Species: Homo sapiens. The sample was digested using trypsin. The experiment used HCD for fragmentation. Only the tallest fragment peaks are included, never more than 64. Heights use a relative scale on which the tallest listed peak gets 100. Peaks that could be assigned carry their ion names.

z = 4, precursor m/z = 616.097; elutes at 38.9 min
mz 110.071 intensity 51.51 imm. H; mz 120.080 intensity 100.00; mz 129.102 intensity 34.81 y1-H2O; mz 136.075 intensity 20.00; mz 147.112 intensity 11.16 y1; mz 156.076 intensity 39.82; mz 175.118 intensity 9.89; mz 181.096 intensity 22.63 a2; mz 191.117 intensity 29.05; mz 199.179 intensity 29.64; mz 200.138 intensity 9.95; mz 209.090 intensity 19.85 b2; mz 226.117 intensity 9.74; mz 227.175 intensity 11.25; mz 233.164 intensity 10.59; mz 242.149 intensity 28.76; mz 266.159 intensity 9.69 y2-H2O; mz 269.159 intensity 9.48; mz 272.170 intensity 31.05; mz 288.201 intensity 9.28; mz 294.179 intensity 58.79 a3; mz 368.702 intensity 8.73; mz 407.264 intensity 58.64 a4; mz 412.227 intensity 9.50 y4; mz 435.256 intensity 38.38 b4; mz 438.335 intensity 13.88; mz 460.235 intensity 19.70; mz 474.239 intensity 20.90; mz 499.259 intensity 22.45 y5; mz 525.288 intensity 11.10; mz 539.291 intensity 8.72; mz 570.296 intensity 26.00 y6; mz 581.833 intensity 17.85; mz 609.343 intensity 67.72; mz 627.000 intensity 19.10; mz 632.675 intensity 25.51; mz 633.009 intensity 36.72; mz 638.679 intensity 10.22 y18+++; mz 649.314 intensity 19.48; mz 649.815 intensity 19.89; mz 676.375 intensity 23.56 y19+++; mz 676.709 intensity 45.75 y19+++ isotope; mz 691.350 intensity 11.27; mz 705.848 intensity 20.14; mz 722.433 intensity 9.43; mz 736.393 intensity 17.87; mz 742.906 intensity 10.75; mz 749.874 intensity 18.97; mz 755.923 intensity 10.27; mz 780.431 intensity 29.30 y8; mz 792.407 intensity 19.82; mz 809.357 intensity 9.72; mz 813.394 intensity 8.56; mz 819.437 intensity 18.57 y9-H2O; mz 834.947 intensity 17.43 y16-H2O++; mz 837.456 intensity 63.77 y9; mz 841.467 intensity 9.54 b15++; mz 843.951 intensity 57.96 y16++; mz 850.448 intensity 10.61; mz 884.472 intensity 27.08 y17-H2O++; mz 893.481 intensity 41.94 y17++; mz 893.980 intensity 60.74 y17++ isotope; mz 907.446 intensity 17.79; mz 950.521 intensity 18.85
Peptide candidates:
  (pyro)-QPLLLQVSVQREHLGPLASGAHK (0.90)
Chemical formula: C110H181N33O31
Monoisotopic mass: 2460.3601 Da
Share of listed intensity explained: 48%
Precursor neutral mass: 2460.359 Da